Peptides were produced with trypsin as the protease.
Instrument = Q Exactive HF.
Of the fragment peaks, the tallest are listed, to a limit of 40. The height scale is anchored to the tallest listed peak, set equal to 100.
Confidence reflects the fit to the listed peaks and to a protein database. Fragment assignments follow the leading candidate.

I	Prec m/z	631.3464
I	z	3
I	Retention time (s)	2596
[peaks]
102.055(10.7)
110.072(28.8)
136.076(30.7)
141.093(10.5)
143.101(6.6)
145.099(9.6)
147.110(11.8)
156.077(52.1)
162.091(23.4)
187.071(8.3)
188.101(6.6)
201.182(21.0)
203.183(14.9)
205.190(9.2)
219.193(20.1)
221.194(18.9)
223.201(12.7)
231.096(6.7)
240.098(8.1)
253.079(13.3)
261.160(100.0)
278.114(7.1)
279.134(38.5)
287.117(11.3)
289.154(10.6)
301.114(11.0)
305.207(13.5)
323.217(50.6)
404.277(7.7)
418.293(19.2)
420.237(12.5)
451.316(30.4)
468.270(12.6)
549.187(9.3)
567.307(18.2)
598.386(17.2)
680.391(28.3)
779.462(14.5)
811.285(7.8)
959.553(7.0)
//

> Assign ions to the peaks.
102.055 [E immonium], 420.237 [b1], 451.316 [y1], 567.307 [b2], 598.386 [y2], 680.391 [b3], 779.462 [b4]

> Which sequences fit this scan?
[iTRAQ8plex]-DFLVEQEEFK[iTRAQ8plex] (confidence 99%)

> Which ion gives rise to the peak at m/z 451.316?
Identity of m/z 451.316: y1 - the last residue (K), charge 1+.

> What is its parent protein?
LDLR chaperone boca (C7M84_016137, A0A3R7MN25), residues 82 to 91.

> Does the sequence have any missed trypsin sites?
None.